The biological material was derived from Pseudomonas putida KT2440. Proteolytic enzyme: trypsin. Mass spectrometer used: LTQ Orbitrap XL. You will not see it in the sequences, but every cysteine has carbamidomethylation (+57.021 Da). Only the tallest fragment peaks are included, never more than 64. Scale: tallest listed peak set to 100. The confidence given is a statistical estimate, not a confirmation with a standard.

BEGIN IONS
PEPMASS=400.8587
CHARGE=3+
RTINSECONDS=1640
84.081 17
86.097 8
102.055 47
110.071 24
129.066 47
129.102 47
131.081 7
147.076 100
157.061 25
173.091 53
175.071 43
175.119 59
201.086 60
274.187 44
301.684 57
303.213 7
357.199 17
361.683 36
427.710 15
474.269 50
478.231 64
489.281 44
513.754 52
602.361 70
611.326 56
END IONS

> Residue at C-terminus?
It is arginine (R).

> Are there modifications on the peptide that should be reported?
Negative.

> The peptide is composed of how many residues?
11 residues.

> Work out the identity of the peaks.
| m/z | ion |
|---|---|
| 175.12 | y1 +R |
| 274.19 | y2 +V |
| 474.27 | y4 +AE |
| 611.33 | y5 +H |
| 427.71 | y7^2 +DQ |
| 478.23 | y8^2 +T |
| 513.75 | y9^2 +A |
| 175.07 | b2 +SS |
| 361.68 | y6-NH3^2 |
| 157.06 | b2-H2O |
| 147.08 | a2 |
| 173.09 | int. AT |
| 201.09 | int. AE |
| 102.06 | imm E |
| 110.07 | imm H |

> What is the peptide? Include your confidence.
SSATDQHAEVR, probability 99%

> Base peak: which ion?
The ion at m/z 147.076 is a2, corresponding to the first 2 residues (SS), charge 1+, minus CO.

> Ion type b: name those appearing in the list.
b2.